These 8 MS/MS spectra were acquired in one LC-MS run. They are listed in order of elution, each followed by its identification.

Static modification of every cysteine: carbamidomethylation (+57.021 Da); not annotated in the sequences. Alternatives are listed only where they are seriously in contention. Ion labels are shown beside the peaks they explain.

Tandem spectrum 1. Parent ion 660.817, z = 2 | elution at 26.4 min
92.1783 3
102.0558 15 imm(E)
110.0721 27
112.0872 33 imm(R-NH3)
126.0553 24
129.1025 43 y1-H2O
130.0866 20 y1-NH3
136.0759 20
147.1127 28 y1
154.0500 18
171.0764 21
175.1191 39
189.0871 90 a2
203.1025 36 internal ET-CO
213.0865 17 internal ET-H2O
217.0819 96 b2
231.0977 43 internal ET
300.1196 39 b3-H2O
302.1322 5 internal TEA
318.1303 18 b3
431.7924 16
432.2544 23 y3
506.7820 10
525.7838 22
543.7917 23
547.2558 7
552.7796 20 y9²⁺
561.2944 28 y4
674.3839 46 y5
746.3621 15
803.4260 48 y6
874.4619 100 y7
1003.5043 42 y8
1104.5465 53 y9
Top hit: SETEAELEREK
Confidence: 0.99
Other contenders: nothing close
Molecular formula: C53H89N15O24
Observed mass: 1319.619 Da
Residues whose order the peaks leave open: S1-E2, R9-E10

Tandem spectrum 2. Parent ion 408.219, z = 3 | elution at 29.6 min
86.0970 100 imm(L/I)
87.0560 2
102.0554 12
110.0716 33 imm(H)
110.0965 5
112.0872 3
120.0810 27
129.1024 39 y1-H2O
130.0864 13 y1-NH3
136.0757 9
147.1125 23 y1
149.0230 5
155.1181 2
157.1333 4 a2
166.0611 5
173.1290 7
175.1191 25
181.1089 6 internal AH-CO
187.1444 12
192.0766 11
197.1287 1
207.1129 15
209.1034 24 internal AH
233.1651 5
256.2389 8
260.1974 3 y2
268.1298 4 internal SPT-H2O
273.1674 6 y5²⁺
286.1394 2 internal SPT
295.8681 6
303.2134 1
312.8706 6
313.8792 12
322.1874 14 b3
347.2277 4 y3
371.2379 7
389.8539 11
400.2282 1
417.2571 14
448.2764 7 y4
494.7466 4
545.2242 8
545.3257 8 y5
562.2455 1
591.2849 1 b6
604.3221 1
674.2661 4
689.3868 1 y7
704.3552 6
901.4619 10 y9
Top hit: IAHPDGSPTSLK
Confidence: 0.99
Other contenders: nothing close
Molecular formula: C53H87N15O18
Observed mass: 1221.635 Da
Residues whose order the peaks leave open: I1-H3, P4-D5

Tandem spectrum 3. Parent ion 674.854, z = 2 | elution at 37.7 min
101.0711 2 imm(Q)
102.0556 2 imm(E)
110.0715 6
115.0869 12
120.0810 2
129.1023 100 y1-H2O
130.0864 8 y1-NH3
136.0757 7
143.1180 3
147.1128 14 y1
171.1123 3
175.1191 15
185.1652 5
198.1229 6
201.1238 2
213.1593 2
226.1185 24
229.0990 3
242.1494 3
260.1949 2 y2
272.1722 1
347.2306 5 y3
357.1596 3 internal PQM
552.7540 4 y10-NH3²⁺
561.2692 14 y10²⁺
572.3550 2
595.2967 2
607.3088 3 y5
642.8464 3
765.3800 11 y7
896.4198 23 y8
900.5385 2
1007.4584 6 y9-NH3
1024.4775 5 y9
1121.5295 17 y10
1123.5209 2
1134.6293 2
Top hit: VKPQMGTMESLK
Confidence: 0.99
Other contenders: nothing close
Molecular formula: C57H101N15O18S2
Observed mass: 1347.693 Da
Residues whose order the peaks leave open: V1-K2, G6-T7, M8-E9

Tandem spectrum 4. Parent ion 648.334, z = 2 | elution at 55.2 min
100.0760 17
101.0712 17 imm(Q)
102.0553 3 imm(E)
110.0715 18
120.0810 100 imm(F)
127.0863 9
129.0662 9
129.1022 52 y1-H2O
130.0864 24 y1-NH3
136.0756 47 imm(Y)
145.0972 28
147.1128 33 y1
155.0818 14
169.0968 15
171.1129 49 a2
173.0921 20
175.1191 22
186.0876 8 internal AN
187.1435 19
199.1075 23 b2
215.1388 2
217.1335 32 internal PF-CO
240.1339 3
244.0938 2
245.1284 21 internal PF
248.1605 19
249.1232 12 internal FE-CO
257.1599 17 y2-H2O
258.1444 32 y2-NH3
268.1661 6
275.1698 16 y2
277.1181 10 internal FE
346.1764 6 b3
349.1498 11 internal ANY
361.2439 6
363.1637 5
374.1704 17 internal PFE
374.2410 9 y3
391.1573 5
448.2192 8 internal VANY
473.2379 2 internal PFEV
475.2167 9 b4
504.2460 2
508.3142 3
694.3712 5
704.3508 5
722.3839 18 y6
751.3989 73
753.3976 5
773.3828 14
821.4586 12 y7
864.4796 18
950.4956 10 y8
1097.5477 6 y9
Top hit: TPFEVANYVQK
Confidence: 0.99
Other contenders: nothing close
Molecular formula: C60H90N14O18
Species: Arabidopsis thaliana
Observed mass: 1294.653 Da
Residues whose order the peaks leave open: T1-P2, A6-Y8

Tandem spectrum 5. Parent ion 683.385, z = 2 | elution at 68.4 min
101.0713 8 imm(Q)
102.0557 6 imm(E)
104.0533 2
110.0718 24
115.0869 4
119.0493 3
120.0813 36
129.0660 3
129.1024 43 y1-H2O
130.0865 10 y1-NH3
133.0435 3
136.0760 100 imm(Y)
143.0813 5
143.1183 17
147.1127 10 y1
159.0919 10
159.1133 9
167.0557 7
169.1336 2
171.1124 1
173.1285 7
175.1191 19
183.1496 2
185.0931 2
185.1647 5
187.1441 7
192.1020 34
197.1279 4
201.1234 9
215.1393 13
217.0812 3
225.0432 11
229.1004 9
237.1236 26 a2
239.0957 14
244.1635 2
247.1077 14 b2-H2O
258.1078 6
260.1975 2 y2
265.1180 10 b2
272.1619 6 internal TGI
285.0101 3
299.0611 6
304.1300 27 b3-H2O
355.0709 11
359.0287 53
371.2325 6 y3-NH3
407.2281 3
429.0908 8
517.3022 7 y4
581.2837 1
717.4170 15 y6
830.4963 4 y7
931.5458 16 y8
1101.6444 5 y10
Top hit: YTGITLSIEQLK
Confidence: 0.99
Other contenders: nothing close
Molecular formula: C62H104N14O20
Observed mass: 1364.755 Da
Residues whose order the peaks leave open: Y1-T2, G3-I4, S7-I8, E9-Q10

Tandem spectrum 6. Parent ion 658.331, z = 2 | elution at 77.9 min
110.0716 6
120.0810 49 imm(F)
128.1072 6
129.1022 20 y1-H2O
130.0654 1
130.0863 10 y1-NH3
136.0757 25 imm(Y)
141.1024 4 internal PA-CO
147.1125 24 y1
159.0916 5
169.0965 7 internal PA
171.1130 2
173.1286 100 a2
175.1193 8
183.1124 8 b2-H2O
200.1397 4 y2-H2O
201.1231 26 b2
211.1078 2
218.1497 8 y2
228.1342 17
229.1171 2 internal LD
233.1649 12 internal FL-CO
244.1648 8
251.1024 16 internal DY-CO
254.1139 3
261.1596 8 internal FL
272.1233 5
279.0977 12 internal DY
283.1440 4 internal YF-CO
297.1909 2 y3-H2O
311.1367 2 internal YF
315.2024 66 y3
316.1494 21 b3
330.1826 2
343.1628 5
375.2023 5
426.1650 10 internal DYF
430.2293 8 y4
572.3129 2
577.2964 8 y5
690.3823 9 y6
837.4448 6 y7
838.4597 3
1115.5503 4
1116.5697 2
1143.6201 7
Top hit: SLDYFLFDPAK
Confidence: 0.99
Other contenders: nothing close
Molecular formula: C64H90N12O18
Observed mass: 1314.647 Da
Residues whose order the peaks leave open: S1-L2

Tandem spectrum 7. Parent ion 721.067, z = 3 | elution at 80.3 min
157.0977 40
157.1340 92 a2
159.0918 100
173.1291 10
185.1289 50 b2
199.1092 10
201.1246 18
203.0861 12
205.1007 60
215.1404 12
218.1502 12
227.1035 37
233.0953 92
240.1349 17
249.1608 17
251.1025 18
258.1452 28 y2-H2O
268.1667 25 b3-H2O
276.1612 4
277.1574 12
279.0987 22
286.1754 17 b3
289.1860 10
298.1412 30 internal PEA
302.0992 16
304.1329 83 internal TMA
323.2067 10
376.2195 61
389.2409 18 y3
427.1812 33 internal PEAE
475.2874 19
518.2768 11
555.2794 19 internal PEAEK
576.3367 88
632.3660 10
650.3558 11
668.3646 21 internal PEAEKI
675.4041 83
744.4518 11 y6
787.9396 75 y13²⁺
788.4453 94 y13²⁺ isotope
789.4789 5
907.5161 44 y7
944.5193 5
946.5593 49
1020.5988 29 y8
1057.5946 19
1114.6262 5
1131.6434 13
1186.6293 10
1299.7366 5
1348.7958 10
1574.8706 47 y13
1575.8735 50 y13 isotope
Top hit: ALTMAVPEAEKIYLLELEK
Confidence: 0.99
Other contenders: nothing close
Molecular formula: C99H165N21O30S
Species: Arabidopsis thaliana
Observed mass: 2160.179 Da
Residues whose order the peaks leave open: A1-L2, M4-V6, P7-K11, L14-E16, L17-K19

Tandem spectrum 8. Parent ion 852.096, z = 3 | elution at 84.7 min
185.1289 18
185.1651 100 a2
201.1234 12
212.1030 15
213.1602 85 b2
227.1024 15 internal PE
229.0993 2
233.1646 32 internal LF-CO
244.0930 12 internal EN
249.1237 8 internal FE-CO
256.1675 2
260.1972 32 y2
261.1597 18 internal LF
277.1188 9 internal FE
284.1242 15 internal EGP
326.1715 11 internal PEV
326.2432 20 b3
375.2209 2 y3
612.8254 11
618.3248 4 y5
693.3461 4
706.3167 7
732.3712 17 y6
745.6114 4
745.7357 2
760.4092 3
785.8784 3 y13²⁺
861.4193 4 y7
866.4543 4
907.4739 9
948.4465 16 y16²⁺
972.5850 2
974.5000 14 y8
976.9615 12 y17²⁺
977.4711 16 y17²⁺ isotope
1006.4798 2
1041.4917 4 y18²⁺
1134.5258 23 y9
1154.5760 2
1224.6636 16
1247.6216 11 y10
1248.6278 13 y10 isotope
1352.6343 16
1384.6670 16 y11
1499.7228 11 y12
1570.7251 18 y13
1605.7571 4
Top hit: VILFEGPEVADHLCLENGWDLK
Confidence: 0.99
Other contenders: nothing close
Molecular formula: C116H176N28O35S
Observed mass: 2553.266 Da
Residues whose order the peaks leave open: V1-I2, P7-V9, G18-W19, L21-K22

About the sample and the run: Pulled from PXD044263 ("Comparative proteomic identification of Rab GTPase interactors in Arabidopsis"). The sample material stems from Arabidopsis thaliana. The sample: strain: Col-0; material: roots; treatment: naphthyl acetic acid; dose: 5 µM; time: 3 days after treatment (17 days growth); medium: 0.3x Murashige and Skoog, 1% sucrose, liquid; extract: anti-GFP co-immunoprecipitation of crosslinked microsomes. The digest was prepared with trypsin. Note that the instrument was Q Exactive.